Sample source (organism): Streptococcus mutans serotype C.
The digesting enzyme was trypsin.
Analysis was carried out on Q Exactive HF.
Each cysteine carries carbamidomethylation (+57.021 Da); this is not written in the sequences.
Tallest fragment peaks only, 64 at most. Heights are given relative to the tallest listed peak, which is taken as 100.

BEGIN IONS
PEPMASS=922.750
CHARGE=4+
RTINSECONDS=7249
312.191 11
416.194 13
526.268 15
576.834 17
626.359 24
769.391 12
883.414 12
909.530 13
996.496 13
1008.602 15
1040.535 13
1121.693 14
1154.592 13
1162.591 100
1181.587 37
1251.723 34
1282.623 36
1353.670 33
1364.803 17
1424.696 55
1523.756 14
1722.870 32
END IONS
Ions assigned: 526.268 is y4 | 769.391 is y6 +KD | 996.496 is y8 +NI | 1181.587 is y10 +GQ | 1282.623 is y11 +T | 1353.670 is y12 +A | 1424.696 is y13 +A | 1523.756 is y14 +V | 1722.870 is y16 +AQ | 1040.535 is y20^2 | 1162.591 is y22^2 +PF | 576.834 is b11^2 | 1251.723 is b12 +V | 626.359 is b12^2 | 1364.803 is b13 +L | 312.191 is int(PIT)
Peptide matches: {"DKPITKGDIIAVLPFGNSVAQVAATGQNIKDMFTK": "strong"}
Modified residues: none | Molecular formula: C165H271N43O50S | Theoretical neutral mass: 3686.9706 Da | Matched intensity: 85% | Bonds covered: 13 of 34 | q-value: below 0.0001 | Protein: 5'-nucleotidase C-terminal domain-containing protein (IGS65_002255, A0AAX1K3E7) | Position in protein: 466-500 | Organism: Streptococcus mutans | Measured neutral mass: 3686.971 Da | Residues the ladder does not order: D1-A11, P14-F15, G16-V19, A20-Q21, G26-Q27, N28-I29, K30-D31, M32-K35